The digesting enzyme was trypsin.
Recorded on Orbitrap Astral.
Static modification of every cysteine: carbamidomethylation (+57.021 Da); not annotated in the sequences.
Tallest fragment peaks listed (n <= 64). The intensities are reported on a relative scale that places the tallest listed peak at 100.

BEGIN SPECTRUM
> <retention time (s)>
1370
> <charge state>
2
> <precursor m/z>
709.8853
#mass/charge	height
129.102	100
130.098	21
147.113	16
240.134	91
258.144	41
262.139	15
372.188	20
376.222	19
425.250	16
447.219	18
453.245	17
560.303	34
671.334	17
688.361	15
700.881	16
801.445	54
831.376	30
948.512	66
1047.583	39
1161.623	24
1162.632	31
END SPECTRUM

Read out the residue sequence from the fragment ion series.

Converting the precursor at m/z 709.8853 (2+) to neutral mass gives 1417.756 Da.

y series, reading in from the C-terminus, initial value water plus a proton (19.018):
y1 147.113: +128.095 = K
y2 262.139: +115.026 = D
y4 447.219: +185.080 = tentatively A + N, or G + Q, order unknown
y5 560.303: +113.084 = L/I
y6 688.361: +128.058 = Q
y7 801.445: +113.084 = L/I
y8 948.512: +147.067 = F
y9 1047.583: +99.071 = V
y10 1161.623: +114.040 = N
Last y ion to whole peptide (MH+): 257.14 = tentatively E + K, or R + T, order unknown

b series, read from the N-terminus, starting from a proton (1.007):
b2 258.144: +257.137 = tentatively E + K, or R + T, order unknown
b3 372.188: +114.044 = N

The steps fix <gap 257.137>NVFLQL<gap 185.080>DK, where a mass stands for residues that they leave open. Leu and Ile weigh the same, so both are written L.

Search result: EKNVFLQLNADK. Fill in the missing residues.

- EK: calculated 257.138, observed 257.137
- NA: calculated 185.080, observed 185.080
The whole peptide comes to 1417.757 Da, against 1417.756 measured.

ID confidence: secure, 99%
Labelled peaks: 129.102 -> y1-H2O; 147.113 -> y1; 240.134 -> b2-H2O; 258.144 -> b2; 262.139 -> y2; 372.188 -> b3; 447.219 -> y4; 453.245 -> b4-H2O; 560.303 -> y5; 671.334 -> y6-NH3; 688.361 -> y6; 700.881 -> prec-H2O 2+; 801.445 -> y7; 948.512 -> y8; 1047.583 -> y9; 1161.623 -> y10; 1162.632 -> y10 M+1